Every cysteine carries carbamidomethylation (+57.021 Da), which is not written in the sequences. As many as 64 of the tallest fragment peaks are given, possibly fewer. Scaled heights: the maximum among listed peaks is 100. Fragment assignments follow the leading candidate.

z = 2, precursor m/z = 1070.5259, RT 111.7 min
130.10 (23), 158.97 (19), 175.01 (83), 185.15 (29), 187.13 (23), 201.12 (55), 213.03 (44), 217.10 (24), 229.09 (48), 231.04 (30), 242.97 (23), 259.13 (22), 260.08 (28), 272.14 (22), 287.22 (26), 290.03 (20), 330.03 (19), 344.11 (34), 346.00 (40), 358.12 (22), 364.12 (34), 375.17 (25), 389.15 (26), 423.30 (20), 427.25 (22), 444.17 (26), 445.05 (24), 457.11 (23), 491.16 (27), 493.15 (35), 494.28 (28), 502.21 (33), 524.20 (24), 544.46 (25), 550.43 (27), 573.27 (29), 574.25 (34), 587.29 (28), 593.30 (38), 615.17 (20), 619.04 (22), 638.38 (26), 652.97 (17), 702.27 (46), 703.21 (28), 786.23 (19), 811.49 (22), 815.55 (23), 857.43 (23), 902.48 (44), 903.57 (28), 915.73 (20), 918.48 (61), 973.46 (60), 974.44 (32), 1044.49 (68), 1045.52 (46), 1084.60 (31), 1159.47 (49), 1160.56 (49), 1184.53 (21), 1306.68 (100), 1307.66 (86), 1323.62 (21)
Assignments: 175.01 (y1), 290.03 (y2), 389.15 (y3), 502.21 (y4), 573.27 (y5), 702.27 (y6), 902.48 (y8), 973.46 (y9), 1044.49 (y10), 1159.47 (y11), 1306.68 (y12), 229.09 (b2), 491.16 (b4), 272.14 (y2-H2O), 358.12 (b3-H2O), 574.25 (b5-H2O), 201.12 (a2), 903.57 (y8 iso1), 974.44 (y9 iso1), 1045.52 (y10 iso1), 1307.66 (y12 iso1)
Putative IDs:
  VEFDTEIFDAASIEALVDR - 99%
Formula: C95H146N22O34
Theoretical neutral mass: 2139.0372 Da
Mass error: +0.0 ppm
Share of listed intensity explained: 45%
Bond coverage: 13 of 18
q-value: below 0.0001
Measured neutral mass: 2139.037 Da

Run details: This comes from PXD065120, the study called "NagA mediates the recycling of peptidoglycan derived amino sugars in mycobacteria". The material is from Mycolicibacterium smegmatis. Recorded for this sample: material: whole cells; medium: Middlebrook 7H9; time: mid-exponential phase (OD600 0.8); genotype: nagA deletion mutant. Peptides were generated by digestion with trypsin. Instrument for these spectra: Orbitrap Fusion. Fragments were measured at unit resolution, so match them within 0.5 m/z.